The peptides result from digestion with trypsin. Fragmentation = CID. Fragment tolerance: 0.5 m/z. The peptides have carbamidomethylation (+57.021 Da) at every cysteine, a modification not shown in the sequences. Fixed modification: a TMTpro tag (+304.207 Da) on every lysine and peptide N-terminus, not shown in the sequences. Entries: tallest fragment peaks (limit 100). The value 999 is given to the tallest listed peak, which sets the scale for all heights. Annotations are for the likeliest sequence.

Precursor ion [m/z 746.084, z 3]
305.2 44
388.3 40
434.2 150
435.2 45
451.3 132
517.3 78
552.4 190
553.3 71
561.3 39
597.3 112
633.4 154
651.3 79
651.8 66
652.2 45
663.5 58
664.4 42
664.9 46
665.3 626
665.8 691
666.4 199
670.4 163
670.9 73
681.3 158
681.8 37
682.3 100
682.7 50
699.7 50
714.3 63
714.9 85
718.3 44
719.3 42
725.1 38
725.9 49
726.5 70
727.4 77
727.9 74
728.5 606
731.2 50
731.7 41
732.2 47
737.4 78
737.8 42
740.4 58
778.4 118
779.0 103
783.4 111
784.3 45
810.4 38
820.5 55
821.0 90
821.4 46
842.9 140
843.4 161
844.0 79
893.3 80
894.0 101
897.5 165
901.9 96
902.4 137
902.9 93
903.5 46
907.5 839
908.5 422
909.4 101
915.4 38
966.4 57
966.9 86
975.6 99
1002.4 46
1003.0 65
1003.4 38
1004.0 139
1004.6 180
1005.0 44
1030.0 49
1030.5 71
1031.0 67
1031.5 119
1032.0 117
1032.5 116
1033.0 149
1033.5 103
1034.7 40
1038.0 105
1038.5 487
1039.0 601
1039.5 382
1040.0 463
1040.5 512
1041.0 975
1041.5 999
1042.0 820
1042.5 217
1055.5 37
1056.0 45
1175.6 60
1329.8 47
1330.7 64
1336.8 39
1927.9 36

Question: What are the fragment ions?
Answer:
- 451.3: y_1
- 552.4: y_2
- 681.3: y_3
- 810.4: y_4
- 907.5: y_5
- 670.4: y_6^2+
- 727.4: y_7^2+
- 820.5: y_8^2+
- 902.4: y_9^2+
- 434.2: b_1
- 597.3: b_2
- 783.4: b_3
- 897.5: b_4
- 1329.8: b_5
- 665.8: b_5^2+
- 778.4: b_7^2+
- 843.4: b_8^2+
- 435.2: b_1 isotope
- 553.3: y_2 isotope
- 784.3: b_3 isotope
- 908.5: y_5 isotope

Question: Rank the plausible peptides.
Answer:
#1 EYWNKPEETK [99%]

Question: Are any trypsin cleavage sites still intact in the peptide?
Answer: None were missed.

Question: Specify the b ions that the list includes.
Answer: b1, b2, b3, b4, b5, b7 and b8.